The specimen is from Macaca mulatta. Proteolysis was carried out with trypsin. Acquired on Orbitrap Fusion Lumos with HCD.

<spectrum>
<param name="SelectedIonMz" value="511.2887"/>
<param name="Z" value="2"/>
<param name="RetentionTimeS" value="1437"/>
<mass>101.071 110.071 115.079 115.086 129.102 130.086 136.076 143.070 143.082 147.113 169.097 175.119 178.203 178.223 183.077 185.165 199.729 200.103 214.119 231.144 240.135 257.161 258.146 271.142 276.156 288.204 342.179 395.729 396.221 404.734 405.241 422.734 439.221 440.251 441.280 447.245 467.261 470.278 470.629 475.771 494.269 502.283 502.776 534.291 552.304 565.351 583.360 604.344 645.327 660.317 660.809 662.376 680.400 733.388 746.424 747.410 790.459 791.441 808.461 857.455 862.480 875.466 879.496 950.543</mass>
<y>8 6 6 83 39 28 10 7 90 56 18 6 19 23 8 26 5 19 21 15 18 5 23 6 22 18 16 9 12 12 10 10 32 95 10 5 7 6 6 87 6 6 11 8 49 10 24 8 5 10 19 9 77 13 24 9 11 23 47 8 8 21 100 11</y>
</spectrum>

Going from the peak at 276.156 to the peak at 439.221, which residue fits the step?
Observed difference: 163.065. Matching residue: tyrosine (Y). Residue mass: 163.063.

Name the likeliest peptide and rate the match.
AAAQKLYEK
Chance of being right: 0.99

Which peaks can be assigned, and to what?
147.113 -> y1, 276.156 -> y2, 439.221 -> y3, 552.304 -> y4, 680.400 -> y5, 808.461 -> y6, 404.734 -> y6^2, 879.496 -> y7, 440.251 -> y7^2, 950.543 -> y8, 475.771 -> y8^2, 143.082 -> b2, 214.119 -> b3, 342.179 -> b4, 470.278 -> b5, 583.360 -> b6, 746.424 -> b7, 875.466 -> b8, 129.102 -> y1-H2O, 130.086 -> y1-NH3, 258.146 -> y2-H2O, 534.291 -> y4-H2O, 791.441 -> y6-NH3, 395.729 -> y6-H2O^2, 396.221 -> y6-NH3^2, 862.480 -> y7-NH3, 467.261 -> y8-NH3^2, 565.351 -> b6-H2O, 857.455 -> b8-H2O, 115.086 -> a2, 502.283 -> precursor-H2O^2, 502.776 -> precursor-NH3^2, 200.103 -> int. AQ, 257.161 -> int. QK, 271.142 -> int. AAQ, 441.280 -> int. AQKL, 101.071 -> immonium Q, 136.076 -> immonium Y

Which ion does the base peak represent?
The ion y7 accounts for m/z 879.496: the last 7 residues (AQKLYEK), charge 1+.

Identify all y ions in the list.
y1, y2, y3, y4, y5, y6, y7 and y8.

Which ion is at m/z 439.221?
The ion at m/z 439.221 is y3, corresponding to the last 3 residues (YEK), charge 1+.

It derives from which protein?
Apolipoprotein C-II (APOC2, A0A5F8ALU5), residues 136 to 144 (other genes whose proteins hold it: 1).